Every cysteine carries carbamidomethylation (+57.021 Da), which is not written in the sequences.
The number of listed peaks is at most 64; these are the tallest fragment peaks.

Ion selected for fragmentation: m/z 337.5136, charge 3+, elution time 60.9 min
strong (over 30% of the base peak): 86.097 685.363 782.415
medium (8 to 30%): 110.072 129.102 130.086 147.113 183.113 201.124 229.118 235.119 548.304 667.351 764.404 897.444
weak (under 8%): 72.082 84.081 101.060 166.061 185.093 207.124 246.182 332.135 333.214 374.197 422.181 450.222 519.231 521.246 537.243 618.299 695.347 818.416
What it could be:
1) IDPHSQSVK, almost certain, 99%
Mods: none
Elemental formula: C43H71N13O15
Calculated mass: 1009.5193 Da
Precursor mass error: -0.3 ppm
Bond coverage: 7 of 8
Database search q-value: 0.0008
Observed mass: 1009.519 Da
Stretches of unproven order: S5-Q6
Labelled peaks:
- imm L/I, 86.097
- y7, 782.415
- y6, 685.363
- y5, 548.304
- int PH, 235.119
- y1, 147.113
- y7-H2O, 764.404
- a2, 201.124
- y1-H2O, 129.102
- y6-H2O, 667.351
- b2, 229.118
- imm H, 110.072
- y1-NH3, 130.086
- y8, 897.444
- imm K-NH3, 84.081
- imm V, 72.082
- int PH-CO, 207.124
- int PHSQS, 537.243
- y3, 333.214
- y2, 246.182

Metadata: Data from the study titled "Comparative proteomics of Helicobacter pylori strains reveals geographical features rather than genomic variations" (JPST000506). Digestion protease: trypsin.